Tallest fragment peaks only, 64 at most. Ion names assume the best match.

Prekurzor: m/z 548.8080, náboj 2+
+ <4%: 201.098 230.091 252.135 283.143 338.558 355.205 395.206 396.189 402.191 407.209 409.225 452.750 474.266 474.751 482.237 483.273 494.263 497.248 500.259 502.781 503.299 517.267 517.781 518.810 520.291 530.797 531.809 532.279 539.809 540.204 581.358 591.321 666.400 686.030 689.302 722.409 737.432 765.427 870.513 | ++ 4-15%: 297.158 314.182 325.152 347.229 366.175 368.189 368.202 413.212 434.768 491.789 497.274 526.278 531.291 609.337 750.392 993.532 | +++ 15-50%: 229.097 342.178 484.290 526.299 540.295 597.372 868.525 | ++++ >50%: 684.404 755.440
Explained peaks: 755.440 = y7, 684.404 = y6, 868.525 = y8, 540.295 = prec-NH3^2+, 342.178 = b3, 484.290 = y4, 229.097 = b2, 597.372 = y5, 491.789 = y9^2+, 347.229 = y3, 413.212 = b4, 434.768 = y8^2+, 325.152 = b3-NH3, 750.392 = b7, 314.182 = a3, 482.237 = b5-H2O, 666.400 = y6-H2O, 396.189 = b4-NH3, 539.809 = prec-H2O^2+, 395.206 = b4-H2O, 483.273 = y9-NH3^2+, 737.432 = y7-H2O, 201.098 = a2
Assignment: [Carbamidomethyl]-GNLASIHSLK
Confidence: 55%
Competing matches: other [45%]
Precursor neutral mass: 1095.601 Da

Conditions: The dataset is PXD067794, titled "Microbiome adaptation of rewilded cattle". organism=Bos taurus. Sample conditions: material: feces; setting: rewilded free-ranging herd, forest and coastal foraging; extract: microbial cell protein, in-gel tryptic digest. Protease: trypsin. Instrument = timsTOF Pro.